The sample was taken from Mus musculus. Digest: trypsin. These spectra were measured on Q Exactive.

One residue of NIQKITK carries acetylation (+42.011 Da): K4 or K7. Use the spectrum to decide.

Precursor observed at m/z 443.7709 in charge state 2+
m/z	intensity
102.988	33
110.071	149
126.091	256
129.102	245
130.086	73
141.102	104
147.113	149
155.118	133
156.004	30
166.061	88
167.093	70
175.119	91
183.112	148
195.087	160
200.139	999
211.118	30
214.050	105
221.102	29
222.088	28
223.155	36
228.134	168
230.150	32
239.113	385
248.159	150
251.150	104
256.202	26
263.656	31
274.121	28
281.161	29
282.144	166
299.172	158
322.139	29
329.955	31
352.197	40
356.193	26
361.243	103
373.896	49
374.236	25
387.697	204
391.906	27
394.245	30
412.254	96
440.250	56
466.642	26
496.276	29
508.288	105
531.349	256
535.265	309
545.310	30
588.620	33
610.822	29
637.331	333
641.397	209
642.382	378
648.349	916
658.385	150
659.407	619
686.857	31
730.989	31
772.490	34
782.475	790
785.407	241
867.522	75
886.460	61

The modification is placed on K4, which gives NIQK(+42.01)ITK. A fit to y1 at 147.113, y2 at 248.159 and y3 at 361.243 is obtained with K4 and not with K7.

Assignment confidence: confident
Identified fragments: 147.11 [y1] | 248.16 [y2] | 361.24 [y3] | 531.35 [y4] | 659.41 [y5] | 772.49 [y6] | 228.13 [b2] | 356.19 [b3] | 129.10 [y1-H2O] | 130.09 [y1-NH3] | 230.15 [y2-H2O] | 641.40 [y5-H2O] | 642.38 [y5-NH3] | 508.29 [b4-H2O] | 200.14 [a2] | 412.25 [int IQK(+42.01)] | 126.09 [immonium K(ac)-NH3]
Looks chimeric with: THIC(+57.02)VTR [z=2] - 175.12 [y1] | 239.11 [b2] | 352.20 [b3] | 535.27 [y4] | 648.35 [y5] | 785.41 [y6]